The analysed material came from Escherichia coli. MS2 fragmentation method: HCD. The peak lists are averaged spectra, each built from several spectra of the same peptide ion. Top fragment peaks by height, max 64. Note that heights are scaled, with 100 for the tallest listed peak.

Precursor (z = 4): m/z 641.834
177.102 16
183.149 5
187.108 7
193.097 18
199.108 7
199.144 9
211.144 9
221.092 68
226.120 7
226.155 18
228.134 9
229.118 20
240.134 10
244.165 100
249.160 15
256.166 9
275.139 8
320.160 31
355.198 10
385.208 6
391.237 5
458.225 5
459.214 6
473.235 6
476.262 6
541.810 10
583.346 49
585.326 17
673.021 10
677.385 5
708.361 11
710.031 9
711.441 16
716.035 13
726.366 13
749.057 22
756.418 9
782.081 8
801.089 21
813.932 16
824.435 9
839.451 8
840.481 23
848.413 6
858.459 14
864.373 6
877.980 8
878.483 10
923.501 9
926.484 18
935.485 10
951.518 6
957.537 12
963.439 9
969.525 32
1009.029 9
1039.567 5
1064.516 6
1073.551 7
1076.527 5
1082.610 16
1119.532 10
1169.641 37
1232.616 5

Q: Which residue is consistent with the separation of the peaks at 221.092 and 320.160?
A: The gap is 99.068, which matches valine (V), residue mass 99.068.

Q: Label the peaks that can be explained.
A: 183.149: internal PL-CO | 187.108: y3++ | 193.097: a2 | 199.144: internal VV | 211.144: internal PL | 221.092: b2 | 226.155: y2-H2O | 229.118: internal VE | 244.165: y2 | 256.166: internal GVV | 320.160: b3 | 355.198: y3-H2O | 385.208: internal GVVE | 459.214: internal SLEE | 476.262: y8-H2O++ | 541.810: y9++ | 583.346: y5 | 585.326: y10++ | 673.021: y18+++ | 677.385: y12++ | 711.441: y6 | 716.035: y19+++ | 749.057: y20+++ | 756.418: y14++ | 782.081: y21+++ | 801.089: y22+++ | 813.932: y15++ | 840.481: y7 | 877.980: y16++ | 878.483: y16++ M+1 | 926.484: y17-H2O++ | 951.518: y8-H2O | 969.525: y8 | 1009.029: y18++ | 1073.551: y19++ | 1082.610: y9 | 1169.641: y10

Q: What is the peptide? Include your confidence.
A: YGVVEFDKN[+0.9840]GTAISLEEKPLEPK
Conf.: 99%
Runners-up: none close

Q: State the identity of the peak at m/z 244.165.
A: The peak at m/z 244.165 belongs to y2, i.e. the last 2 residues (PK), charge 1+.

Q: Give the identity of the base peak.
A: The peak at m/z 244.165 is the ion y2, which here means the last 2 residues (PK), charge 1+.

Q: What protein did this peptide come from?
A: Glucose-1-phosphate thymidylyltransferase 1 (rfbA, P37744), residues 146 to 168.

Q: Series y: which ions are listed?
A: y2, y3, y5, y6, y7, y8, y9, y10, y12, y14, y15, y16, y18, y19, y20, y21 and y22.